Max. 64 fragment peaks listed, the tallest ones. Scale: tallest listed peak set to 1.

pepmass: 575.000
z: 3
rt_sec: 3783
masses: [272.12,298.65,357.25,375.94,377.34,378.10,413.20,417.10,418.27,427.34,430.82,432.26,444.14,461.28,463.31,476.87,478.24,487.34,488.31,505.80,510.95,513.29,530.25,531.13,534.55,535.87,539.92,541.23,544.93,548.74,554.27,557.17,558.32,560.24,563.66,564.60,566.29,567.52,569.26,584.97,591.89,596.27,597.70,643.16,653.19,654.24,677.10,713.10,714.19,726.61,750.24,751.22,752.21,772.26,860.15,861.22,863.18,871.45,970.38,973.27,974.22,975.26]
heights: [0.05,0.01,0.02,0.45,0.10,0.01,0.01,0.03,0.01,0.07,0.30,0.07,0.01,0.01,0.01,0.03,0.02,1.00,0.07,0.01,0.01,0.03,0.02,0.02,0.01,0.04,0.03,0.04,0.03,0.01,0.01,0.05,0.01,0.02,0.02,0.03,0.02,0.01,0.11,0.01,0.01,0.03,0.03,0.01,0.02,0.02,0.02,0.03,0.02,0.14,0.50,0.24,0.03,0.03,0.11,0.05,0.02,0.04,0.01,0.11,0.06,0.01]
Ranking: {"(+229.16)-GAVQAGFLPGPAGVPR": 0.99}
Modified residues: a TMT 6/10/11-plex tag on the N-terminus; Calculated monoisotopic mass: 1721.9780 Da; Explained intensity: 74%; Bond coverage: 6 of 15; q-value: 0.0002; Protein match: Exocyst complex component 8 (Exoc8, Q6PGF7); Neutral mass: 1721.978 Da; Stretches of unproven order: G1-G6, P11-V14, P15-R16
Fragment ions:
272.12,y2
596.27,y6
750.24,y8
375.94,y8^2+
432.26,y9^2+
713.10,b6
860.15,b7
430.82,b7^2+
973.27,b8
487.34,b8^2+
535.87,b9^2+
726.61,b14^2+
557.17,a4
751.22,y8 isotope
861.22,b7 isotope
974.22,b8 isotope

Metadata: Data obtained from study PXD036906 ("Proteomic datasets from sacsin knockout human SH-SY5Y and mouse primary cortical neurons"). Sample origin: Mus musculus. The proteins had been digested by trypsin. Tandem mass spectra were obtained by CID. Fragment masses are of low resolution, good to about 0.5 m/z.